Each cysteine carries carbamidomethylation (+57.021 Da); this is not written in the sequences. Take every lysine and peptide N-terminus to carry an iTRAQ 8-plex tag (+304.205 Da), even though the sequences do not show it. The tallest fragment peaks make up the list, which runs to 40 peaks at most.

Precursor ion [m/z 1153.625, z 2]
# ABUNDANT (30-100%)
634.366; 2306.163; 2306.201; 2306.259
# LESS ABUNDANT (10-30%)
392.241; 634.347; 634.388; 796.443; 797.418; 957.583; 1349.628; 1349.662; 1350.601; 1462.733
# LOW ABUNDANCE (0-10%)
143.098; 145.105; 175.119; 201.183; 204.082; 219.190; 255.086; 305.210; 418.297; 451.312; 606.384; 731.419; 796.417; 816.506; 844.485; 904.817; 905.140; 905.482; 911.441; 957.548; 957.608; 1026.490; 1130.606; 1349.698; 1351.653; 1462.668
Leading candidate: SLEPILPPEDDFPYTIR (prob. 0.99)
Modifications: only the fixed ones; Molecular formula: C100[13C]7H164N23[15N]O32; Explained intensity: 39%; Bond coverage: 9 of 16; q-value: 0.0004; Neutral mass: 2305.235 Da
Matched peaks: 175.119 [y1], 305.210 [whole tag], 392.241 [b1], 606.384 [a3], 634.366 [b3], 731.419 [b4], 796.443 [y6], 911.441 [y7], 957.583 [b6], 1026.490 [y8], 1349.628 [y11], 1462.733 [y12], 2306.201 [precursor]

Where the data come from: Species sampled: Arachis hypogaea. Conditions of this sample: run type: fraction series; material: shell; extract: high-pH reversed-phase peptide fraction; itraq channels: mixed treatment conditions. Proteins were digested with trypsin. Which instrument? TripleTOF 5600.